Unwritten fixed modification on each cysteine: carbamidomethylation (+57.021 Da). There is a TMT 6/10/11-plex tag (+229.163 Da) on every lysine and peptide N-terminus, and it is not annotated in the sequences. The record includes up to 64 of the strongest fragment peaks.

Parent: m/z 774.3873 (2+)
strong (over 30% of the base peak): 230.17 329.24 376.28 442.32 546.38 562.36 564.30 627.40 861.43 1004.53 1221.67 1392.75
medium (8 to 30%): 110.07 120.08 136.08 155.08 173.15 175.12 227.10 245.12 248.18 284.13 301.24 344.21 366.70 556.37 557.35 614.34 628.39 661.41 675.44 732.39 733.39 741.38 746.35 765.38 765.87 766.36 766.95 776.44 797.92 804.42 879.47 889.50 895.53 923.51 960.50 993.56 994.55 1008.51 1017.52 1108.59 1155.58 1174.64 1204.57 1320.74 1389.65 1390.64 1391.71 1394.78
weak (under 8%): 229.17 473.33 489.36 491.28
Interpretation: NFNQAFGFMSR (prob. 0.90)
PTMs: only the fixed ones | Monoisotopic mass: 1546.7554 Da | Precursor mass error: +3.0 ppm | Backbone bonds with an ion: 7 of 10 | Precursor neutral mass: 1546.760 Da | Order not shown by the fragments: N3-Q4, F6-G7, M9-S10
Ion assignments: 230.17 is cleaved tag, 175.12 is y1, 765.87 is parent-NH3(2+), 120.08 is imm(F), 344.21 is b1, 804.42 is b5, 765.38 is parent-H2O(2+), 733.39 is b4, 1008.51 is b7, 1155.58 is b8, 1204.57 is y10, 245.12 is y2-NH3, 491.28 is b2

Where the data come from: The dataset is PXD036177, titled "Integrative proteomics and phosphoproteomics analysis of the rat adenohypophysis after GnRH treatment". Sample organism: Rattus norvegicus. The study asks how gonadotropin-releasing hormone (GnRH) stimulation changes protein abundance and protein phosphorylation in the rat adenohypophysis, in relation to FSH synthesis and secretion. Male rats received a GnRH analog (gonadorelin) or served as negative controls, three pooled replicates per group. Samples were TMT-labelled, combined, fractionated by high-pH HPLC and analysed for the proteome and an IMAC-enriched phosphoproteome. Sample details: material: adenohypophysis; multiplexed conditions: negative control and GnRH (gonadorelin) treated. Enzyme used for proteolysis: trypsin. Spectra from Q Exactive HF, fragmentation method HCD.